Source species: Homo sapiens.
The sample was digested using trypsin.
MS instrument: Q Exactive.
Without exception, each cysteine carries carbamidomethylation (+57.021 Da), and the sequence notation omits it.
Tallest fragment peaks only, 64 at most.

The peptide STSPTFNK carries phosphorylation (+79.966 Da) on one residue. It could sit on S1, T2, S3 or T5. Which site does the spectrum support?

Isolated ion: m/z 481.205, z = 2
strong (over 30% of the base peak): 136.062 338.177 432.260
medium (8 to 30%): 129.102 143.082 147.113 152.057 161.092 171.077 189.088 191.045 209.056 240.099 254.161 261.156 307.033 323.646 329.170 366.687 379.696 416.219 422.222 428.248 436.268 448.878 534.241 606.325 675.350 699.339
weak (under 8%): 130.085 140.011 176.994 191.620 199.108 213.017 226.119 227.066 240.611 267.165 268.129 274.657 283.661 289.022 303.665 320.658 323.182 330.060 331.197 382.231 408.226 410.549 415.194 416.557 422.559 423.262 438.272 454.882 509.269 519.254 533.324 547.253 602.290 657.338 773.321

So it is S3: STS[Phospho]PTFNK. There is a fit between b2 at 189.088 and y6 at 773.321 and S3, and none between b2 at 189.088 and y6 at 773.321 and T2. S3 accounts for b2 at 189.088 and y6 at 773.321, which S1 cannot do. On the basis of y5++ at 303.665, y4 at 509.269 and y5 at 606.325, the site that fits is S3, not T5.

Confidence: firm
Fragment ions: 147.113: y1, 261.156: y2, 408.226: y3, 509.269: y4, 606.325: y5, 303.665: y5++, 773.321: y6, 189.088: b2, 129.102: y1-H2O, 130.085: y1-NH3, 675.350: y6-H3PO4, 338.177: y6-H3PO4++, 171.077: b2-H2O, 161.092: a2